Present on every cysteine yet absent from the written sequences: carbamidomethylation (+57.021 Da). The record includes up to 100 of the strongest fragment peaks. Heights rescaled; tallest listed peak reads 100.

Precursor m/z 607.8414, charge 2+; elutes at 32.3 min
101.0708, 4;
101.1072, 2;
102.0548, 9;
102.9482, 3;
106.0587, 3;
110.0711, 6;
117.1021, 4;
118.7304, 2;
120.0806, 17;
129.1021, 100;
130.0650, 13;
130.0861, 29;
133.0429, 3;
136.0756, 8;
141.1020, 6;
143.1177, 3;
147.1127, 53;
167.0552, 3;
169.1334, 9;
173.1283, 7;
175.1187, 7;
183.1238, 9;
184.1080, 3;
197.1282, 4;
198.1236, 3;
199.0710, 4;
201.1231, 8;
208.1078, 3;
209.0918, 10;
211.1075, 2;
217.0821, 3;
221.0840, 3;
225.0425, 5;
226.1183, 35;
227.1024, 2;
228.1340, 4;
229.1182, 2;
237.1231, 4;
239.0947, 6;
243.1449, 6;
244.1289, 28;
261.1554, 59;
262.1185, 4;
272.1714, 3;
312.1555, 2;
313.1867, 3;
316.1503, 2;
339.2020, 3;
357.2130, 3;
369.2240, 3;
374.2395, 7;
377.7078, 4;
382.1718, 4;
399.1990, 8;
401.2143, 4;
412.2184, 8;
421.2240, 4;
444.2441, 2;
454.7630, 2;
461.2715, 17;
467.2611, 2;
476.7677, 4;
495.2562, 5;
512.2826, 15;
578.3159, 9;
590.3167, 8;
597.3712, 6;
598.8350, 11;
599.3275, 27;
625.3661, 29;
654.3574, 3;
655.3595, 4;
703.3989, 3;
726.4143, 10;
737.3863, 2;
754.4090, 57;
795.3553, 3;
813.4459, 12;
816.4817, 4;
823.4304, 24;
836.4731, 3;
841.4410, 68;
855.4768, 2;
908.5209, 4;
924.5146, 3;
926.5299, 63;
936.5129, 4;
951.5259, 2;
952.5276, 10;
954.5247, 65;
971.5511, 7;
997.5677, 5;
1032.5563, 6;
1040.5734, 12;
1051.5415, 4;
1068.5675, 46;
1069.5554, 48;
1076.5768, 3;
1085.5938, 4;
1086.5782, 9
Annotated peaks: y1 +K = 147.1127; y2 +N = 261.1554; y3 +L = 374.2395; y4 +S = 461.2715; y5 +E = 590.3167; y6 +L = 703.3989; y7 +L = 816.4817; y9 +SE = 1032.5563; b1 +(+26.02)-R = 183.1238; b3 +SE = 399.1990; b4 +L = 512.2826; b5 +L = 625.3661; b5(2+) = 313.1867; b6 +E = 754.4090; b6(2+) = 377.7078; b7 +S = 841.4410; b7(2+) = 421.2240; b8 +L = 954.5247; b9 +N = 1068.5675; y1-H2O = 129.1021; y1-NH3 = 130.0861; y2-H2O = 243.1449; y2-NH3 = 244.1289; y3-NH3 = 357.2130; y4-NH3 = 444.2441; b3-NH3 = 382.1718; b4-NH3 = 495.2562; b6-NH3 = 737.3863; b7-H2O = 823.4304; b7-H2O(2+) = 412.2184; b8-H2O = 936.5129; b9-NH3 = 1051.5415; a5 = 597.3712; a6 = 726.4143; a7 = 813.4459; a8 = 926.5299; a9 = 1040.5734; prec-H2O(2+) = 598.8350; prec-NH3(2+) = 599.3275; internal SL-CO = 173.1283; internal SE-H2O = 199.0710; internal SL = 201.1231; internal SE = 217.0821; internal LN = 228.1340; imm K = 101.1072; imm E = 102.0548
Assignment: (+26.02)-RSELLESLNK
Match confidence: likely
Could also be: n/a

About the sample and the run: The biological source of the sample is Mus musculus. Digestion was done with trypsin. These are HCD spectra.